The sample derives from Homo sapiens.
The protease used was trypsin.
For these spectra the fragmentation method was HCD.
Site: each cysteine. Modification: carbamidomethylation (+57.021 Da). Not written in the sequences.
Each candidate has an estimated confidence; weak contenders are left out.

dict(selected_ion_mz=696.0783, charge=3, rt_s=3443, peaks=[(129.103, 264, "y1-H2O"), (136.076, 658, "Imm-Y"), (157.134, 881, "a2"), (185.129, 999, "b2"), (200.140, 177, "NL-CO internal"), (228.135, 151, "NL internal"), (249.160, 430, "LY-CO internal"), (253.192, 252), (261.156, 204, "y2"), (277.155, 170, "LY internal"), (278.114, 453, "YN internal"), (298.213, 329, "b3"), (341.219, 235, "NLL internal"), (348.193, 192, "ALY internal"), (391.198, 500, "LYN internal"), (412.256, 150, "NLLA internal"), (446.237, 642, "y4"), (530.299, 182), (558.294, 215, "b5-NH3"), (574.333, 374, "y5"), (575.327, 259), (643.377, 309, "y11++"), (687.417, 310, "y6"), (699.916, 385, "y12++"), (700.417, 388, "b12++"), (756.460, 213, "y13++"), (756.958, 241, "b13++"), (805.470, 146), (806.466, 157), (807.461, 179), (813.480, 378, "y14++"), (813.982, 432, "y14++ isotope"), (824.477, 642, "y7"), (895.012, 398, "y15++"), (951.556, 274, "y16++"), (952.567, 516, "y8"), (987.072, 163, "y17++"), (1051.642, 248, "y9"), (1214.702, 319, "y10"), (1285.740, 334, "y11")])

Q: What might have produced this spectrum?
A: LALYNLLAYVKHLKGQNK
Conf.: high

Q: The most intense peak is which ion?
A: The peak at m/z 185.129 belongs to b2, i.e. the first 2 residues (LA), charge 1+.

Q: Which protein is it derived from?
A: Interferon-induced protein with tetratricopeptide repeats 5 (IFIT5, Q13325), residues 51 to 68.

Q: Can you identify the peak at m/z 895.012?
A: m/z 895.012 is y15++: the last 15 residues (YNLLAYVKHLKGQNK), charge 2+.

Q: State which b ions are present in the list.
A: b2, b3, b12 and b13.